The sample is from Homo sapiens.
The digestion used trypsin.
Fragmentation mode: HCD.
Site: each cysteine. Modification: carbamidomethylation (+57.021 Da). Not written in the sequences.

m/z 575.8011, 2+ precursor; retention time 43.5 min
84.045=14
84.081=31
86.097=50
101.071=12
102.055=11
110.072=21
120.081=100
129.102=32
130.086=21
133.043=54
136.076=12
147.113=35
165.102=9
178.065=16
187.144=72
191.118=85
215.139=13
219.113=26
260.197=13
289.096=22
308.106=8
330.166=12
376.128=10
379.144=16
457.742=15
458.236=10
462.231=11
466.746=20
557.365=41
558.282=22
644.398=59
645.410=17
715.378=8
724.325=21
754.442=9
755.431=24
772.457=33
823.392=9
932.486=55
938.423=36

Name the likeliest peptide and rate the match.
AFCQSPSLIK
Est. probability: 99%

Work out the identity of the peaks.
m/z 84.045: imm Q-NH3
m/z 84.081: imm K-NH3
m/z 86.097: imm L/I
m/z 101.071: imm Q
m/z 120.081: imm F
m/z 129.102: y1-H2O
m/z 130.086: y1-NH3
m/z 133.043: imm C(cam)
m/z 147.113: y1
m/z 191.118: a2
m/z 219.113: b2
m/z 260.197: y2
m/z 289.096: internal CQ
m/z 308.106: internal FC
m/z 376.128: internal CQS
m/z 379.144: b3
m/z 457.742: y8-H2O 2+
m/z 458.236: y8-NH3 2+
m/z 466.746: y8 2+
m/z 557.365: y5
m/z 644.398: y6
m/z 754.442: y7-H2O
m/z 755.431: y7-NH3
m/z 772.457: y7
m/z 932.486: y8

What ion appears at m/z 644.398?
The signal at m/z 644.398 corresponds to y6, namely the last 6 residues (SPSLIK), charge 1+.

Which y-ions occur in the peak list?
y1, y2, y5, y6, y7 and y8.